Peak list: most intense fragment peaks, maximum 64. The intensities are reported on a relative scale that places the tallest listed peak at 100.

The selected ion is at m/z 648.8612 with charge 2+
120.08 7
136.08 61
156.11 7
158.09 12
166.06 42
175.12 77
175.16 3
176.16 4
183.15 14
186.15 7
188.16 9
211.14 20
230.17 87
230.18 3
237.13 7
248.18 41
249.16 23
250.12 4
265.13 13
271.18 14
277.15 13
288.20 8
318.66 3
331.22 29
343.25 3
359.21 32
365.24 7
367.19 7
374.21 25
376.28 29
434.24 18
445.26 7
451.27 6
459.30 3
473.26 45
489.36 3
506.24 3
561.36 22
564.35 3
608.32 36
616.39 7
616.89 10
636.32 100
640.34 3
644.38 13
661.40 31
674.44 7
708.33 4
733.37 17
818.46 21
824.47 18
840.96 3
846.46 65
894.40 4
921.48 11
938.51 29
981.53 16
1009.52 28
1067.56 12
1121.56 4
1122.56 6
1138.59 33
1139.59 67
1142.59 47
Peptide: [TMT6plex]-ENYPLYIR (secure, 99%)
Mods: a TMT 6/10/11-plex tag on the N-terminus; Calculated mass: 1295.7077 Da; Mass error: +0.1 ppm; Share of listed intensity explained: 67%; Bonds covered: 7 of 7; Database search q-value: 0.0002; Order not shown by the fragments: none
Peaks accounted for: {"y1+": 175.12, "y2+": 288.20, "y3+": 451.27, "y4+": 564.35, "y5+": 661.40, "y6+": 824.47, "y7+": 938.51, "b1+": 359.21, "b2+": 473.26, "b3+": 636.32, "b4+": 733.37, "b5+": 846.46, "b6+": 1009.52, "y1-NH3+": 158.09, "y2-NH3+": 271.18, "y3-NH3+": 434.24, "y5-NH3+": 644.38, "y7-NH3+": 921.48, "a1+": 331.22, "a2+": 445.26, "a3+": 608.32, "a5+": 818.46, "a6+": 981.53, "precursor-NH3++": 640.34, "int. PL-CO": 183.15, "int. PL": 211.14, "int. LY-CO": 249.16, "int. LY": 277.15, "int. YPL": 374.21, "imm Y": 136.08, "tag ion": 230.17}

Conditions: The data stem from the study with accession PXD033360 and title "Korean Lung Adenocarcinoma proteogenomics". Organism: Homo sapiens. Recorded for this sample: material: lung tissue; clinical group: never-smoker lung adenocarcinoma without EGFR or ALK alteration; extract: tryptic peptides, high-pH reversed-phase fraction, global proteome; fraction: 13. Protease used: trypsin. Which instrument and fragmentation? Q Exactive and HCD.